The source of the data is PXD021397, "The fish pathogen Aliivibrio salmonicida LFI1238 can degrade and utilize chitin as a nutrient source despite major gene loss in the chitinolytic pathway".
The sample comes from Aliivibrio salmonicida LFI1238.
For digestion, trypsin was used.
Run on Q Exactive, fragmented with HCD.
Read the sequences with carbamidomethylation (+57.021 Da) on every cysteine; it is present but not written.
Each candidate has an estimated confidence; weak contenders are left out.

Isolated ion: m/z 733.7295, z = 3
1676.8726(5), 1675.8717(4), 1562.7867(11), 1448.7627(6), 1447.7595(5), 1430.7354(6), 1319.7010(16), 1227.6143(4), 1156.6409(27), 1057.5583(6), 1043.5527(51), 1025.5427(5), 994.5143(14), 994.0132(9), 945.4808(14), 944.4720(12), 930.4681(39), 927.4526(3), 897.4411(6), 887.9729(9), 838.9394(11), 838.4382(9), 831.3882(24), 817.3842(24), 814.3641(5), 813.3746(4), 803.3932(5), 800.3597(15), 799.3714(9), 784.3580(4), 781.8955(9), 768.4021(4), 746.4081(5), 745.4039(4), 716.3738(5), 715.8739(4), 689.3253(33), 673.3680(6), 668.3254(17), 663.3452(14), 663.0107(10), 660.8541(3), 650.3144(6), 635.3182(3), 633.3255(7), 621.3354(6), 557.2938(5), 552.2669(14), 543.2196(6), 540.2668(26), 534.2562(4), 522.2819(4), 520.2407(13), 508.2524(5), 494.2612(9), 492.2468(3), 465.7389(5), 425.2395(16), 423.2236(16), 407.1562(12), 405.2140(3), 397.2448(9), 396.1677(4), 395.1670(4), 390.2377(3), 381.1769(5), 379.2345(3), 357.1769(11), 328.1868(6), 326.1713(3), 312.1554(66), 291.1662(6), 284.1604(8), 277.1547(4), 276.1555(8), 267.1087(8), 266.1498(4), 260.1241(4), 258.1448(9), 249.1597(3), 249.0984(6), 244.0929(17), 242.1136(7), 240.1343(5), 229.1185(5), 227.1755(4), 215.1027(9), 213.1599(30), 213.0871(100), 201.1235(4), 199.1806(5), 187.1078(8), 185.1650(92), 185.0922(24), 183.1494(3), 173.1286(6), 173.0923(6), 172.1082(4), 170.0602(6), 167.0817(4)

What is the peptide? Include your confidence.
{"VLPDVLDQYILLQHEFEK": "99%"}

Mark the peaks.
276.1555 y2 +EK
423.2236 y3 +F
552.2669 y4 +E
689.3253 y5 +H
817.3842 y6 +Q
930.4681 y7 +L
465.7389 y7^2+
522.2819 y8^2+ +L
1319.7010 y10 +YI
1447.7595 y11 +Q
1562.7867 y12 +D
781.8955 y12^2+
1675.8717 y13 +L
838.4382 y13^2+
887.9729 y14^2+ +V
945.4808 y15^2+ +D
994.0132 y16^2+ +P
663.0107 y16^3+
213.1599 b2 +VL
425.2395 b4 +PD
258.1448 y2-H2O
405.2140 y3-H2O
534.2562 y4-H2O
799.3714 y6-H2O
800.3597 y6-NH3
1430.7354 y11-NH3
715.8739 y11-NH3^2+
185.1650 a2
397.2448 a4
185.0922 int(PD-CO)
187.1078 int(DV-CO)
199.1806 int(IL-CO)
201.1235 int(LD-CO)
213.0871 int(PD)
215.1027 int(DV)
227.1755 int(IL)
229.1185 int(LD)
244.0929 int(DQ)
249.0984 int(HE-H2O)
249.1597 int(YI-CO)
267.1087 int(HE)
277.1547 int(YI)
312.1554 int(PDV)
326.1713 int(LPD)
328.1868 int(DVL)
357.1769 int(LDQ)
390.2377 int(YIL)
395.1670 int(QHE)
407.1562 int(DQY)
508.2524 int(LQHE)
520.2407 int(LDQY)
540.2668 int(PDVLD)
543.2196 int(HEFE)
668.3254 int(PDVLDQ)
663.3452 y16^3+ M+1
716.3738 y11-NH3^2+ M+1
838.9394 y13^2+ M+1
994.5143 y16^2+ M+1
1448.7627 y11 M+1
1676.8726 y13 M+1